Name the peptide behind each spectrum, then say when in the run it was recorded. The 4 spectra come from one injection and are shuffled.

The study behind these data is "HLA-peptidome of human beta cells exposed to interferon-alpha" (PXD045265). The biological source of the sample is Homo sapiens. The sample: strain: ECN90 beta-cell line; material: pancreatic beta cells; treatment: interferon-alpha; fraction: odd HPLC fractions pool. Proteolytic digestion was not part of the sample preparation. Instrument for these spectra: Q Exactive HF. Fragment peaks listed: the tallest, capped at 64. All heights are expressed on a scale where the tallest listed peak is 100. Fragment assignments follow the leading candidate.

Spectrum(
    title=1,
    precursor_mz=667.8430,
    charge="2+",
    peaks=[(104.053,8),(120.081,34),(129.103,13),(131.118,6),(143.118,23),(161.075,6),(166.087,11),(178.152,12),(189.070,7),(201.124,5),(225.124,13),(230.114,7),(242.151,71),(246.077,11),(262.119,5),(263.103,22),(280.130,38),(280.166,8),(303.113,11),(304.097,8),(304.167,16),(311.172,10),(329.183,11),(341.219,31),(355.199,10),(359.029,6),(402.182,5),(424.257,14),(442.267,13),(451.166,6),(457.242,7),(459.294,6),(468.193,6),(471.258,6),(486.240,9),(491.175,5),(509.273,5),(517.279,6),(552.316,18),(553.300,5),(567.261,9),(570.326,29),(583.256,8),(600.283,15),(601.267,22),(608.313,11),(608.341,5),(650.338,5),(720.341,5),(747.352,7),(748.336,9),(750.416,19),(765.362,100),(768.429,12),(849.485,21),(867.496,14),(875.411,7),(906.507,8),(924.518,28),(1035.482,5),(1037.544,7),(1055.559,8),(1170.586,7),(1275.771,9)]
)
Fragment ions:
166.087: y(1)
280.130: y(2)
468.193: y(4)
567.261: y(5)
765.362: y(7)
242.151: b(2)
341.219: b(3)
442.267: b(4)
570.326: b(5)
768.429: b(7)
867.496: b(8)
924.518: b(9)
1055.559: b(10)
262.119: y(2)-H2O
263.103: y(2)-NH3
451.166: y(4)-NH3
747.352: y(7)-H2O
748.336: y(7)-NH3
875.411: y(8)-H2O
225.124: b(2)-NH3
424.257: b(4)-H2O
552.316: b(5)-H2O
553.300: b(5)-NH3
750.416: b(7)-H2O
849.485: b(8)-H2O
906.507: b(9)-H2O
1037.544: b(10)-H2O
161.075: internal-GM-CO
189.070: internal-GM
201.124: internal-VT
230.114: internal-TQ
303.113: internal-GMN
311.172: internal-QVT-H2O
329.183: internal-QVT
355.199: internal-PTVG
402.182: internal-VGMN
457.242: internal-QVTQ
486.240: internal-PTVGM
600.283: internal-PTVGMN
104.053: Imm-M
120.081: Imm-F
ID: LQVTQPTVGMNF
How sure: 99%
Also possible: -
Elution time: 77.9 minutes

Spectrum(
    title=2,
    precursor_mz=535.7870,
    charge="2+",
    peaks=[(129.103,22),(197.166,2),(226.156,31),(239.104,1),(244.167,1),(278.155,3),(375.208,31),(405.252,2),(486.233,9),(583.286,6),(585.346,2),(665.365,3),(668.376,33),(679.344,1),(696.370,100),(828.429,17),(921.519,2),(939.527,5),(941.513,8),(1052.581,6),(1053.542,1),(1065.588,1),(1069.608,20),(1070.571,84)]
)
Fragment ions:
278.155: y(2)
375.208: y(3)
585.346: y(5)
486.233: b(4)
583.286: b(5)
696.370: b(6)
921.519: b(8)
679.344: b(6)-NH3
668.376: a(6)
1070.571: prec
ID: REAEPIPKM
How sure: 99%
Also possible: -
Probably co-isolated: KIYKIGQGY (2+), giving y(2) 239.104, b(3) 405.252, y(6) 665.365, y(7) 828.429, y(8) 941.513
Elution time: 36.1 minutes

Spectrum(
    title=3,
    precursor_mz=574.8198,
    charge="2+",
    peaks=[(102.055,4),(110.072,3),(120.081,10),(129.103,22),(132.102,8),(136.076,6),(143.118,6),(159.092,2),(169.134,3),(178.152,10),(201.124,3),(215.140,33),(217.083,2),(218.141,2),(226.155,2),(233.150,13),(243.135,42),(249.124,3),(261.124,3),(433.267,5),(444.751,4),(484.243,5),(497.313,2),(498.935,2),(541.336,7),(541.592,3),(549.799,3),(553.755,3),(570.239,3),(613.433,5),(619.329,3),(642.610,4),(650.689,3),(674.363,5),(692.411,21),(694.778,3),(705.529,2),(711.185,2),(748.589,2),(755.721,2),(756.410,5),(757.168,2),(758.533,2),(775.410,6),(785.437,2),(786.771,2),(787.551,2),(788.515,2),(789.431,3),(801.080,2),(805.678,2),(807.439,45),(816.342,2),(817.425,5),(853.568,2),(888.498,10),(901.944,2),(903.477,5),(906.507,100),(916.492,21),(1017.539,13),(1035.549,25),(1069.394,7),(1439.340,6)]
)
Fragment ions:
132.102: y(1)
233.150: y(2)
692.411: y(6)
807.439: y(7)
906.507: y(8)
1035.549: y(9)
243.135: b(2)
817.425: b(7)
916.492: b(8)
1017.539: b(9)
789.431: y(7)-H2O
888.498: y(8)-H2O
444.751: y(8)-H2O²⁺
215.140: a(2)
201.124: internal-VT
102.055: Imm-E
120.081: Imm-F
ID: LEVDGRFVTL
How sure: 99%
Also possible: -
Elution time: 69.4 minutes

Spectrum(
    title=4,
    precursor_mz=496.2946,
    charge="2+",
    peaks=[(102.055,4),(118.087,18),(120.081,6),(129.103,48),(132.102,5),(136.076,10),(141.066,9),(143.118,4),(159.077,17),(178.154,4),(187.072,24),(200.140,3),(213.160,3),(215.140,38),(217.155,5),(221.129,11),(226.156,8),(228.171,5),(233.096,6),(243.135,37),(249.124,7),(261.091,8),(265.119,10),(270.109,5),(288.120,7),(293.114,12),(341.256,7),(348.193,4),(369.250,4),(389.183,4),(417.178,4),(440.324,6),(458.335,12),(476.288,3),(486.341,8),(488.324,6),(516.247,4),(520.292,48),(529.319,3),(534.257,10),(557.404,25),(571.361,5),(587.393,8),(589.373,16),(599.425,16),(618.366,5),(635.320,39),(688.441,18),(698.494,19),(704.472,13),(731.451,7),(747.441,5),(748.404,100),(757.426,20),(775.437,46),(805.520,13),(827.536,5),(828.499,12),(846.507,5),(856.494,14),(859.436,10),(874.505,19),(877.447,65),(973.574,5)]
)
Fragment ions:
118.087: y(1)
217.155: y(2)
458.335: y(4)
557.404: y(5)
704.472: y(6)
805.520: y(7)
187.072: b(2)
288.120: b(3)
534.257: b(5)
775.437: b(7)
874.505: b(8)
440.324: y(4)-H2O
270.109: b(3)-H2O
417.178: b(4)-H2O
516.247: b(5)-H2O
757.426: b(7)-H2O
856.494: b(8)-H2O
159.077: a(2)
747.441: a(7)
846.507: a(8)
341.256: internal-VKL
348.193: internal-TFV
476.288: internal-TFVK
488.324: internal-FVKL
102.055: Imm-E
120.081: Imm-F
ID: GETFVKLVV
How sure: 99%
Also possible: -
Probably co-isolated: IELDMRTI (2+), giving y(1) 132.102, b(2) 243.135, y(4) 520.292, y(5) 635.320, y(6) 748.404, b(7) 859.436, y(7) 877.447
Elution time: 65.2 minutes